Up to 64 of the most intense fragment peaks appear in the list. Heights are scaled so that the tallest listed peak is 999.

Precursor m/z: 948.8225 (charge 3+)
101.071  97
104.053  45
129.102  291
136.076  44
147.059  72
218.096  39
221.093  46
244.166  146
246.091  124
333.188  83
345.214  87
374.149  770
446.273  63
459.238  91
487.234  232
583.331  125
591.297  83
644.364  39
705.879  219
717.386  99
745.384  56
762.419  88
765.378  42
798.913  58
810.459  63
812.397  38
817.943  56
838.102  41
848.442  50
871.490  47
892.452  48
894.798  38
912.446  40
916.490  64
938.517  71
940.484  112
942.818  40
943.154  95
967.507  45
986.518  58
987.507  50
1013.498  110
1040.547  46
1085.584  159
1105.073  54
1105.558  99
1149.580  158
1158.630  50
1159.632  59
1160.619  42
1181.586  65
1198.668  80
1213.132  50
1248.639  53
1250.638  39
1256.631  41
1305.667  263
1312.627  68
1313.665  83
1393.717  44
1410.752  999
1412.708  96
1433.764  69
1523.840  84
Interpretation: YGLSSKEFTPAMVKGVYDNLALDTPK - almost certain
PTMs: none
Error: +1.5 ppm
Share of listed intensity explained: 34%
Source protein: Pyruvate flavodoxin/ferredoxin oxidoreductase domain protein (Amuc_0799, B2UQ98)
Organism: Akkermansia muciniphila
Observed mass: 2843.446 Da
Order not fixed by the main ion series: Y1-G2, L3-K6, P10-A11, N19-L20, A21-D23, P25-K26
Peaks accounted for: 244.166 [y2], 345.214 [y3], 644.364 [y6], 871.490 [y8], 986.518 [y9], 1149.580 [y10], 1248.639 [y11], 1305.667 [y12], 1433.764 [y13], 717.386 [y13++], 916.490 [y17++], 1040.547 [y19++], 1105.073 [y20++], 221.093 [b2], 765.378 [b7], 912.446 [b8], 1013.498 [b9], 1181.586 [b11], 591.297 [b11++], 1312.627 [b12], 798.913 [b15++], 848.442 [b16++], 1250.638 [b23++], 129.102 [y1-H2O], 942.818 [p-H2O+++], 943.154 [p-NH3+++], 104.053 [Imm-M], 136.076 [Imm-Y]

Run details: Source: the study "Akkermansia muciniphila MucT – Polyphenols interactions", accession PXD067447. Taxonomy: Akkermansia muciniphila ATCC BAA-835. Experimental condition: strain: MucT (ATCC BAA-835); material: cells; medium: basal medium; treatment: vehicle control; time: 21 h. Cleavage enzyme: trypsin. The spectra come from Orbitrap Exploris 480, and fragmentation was by HCD.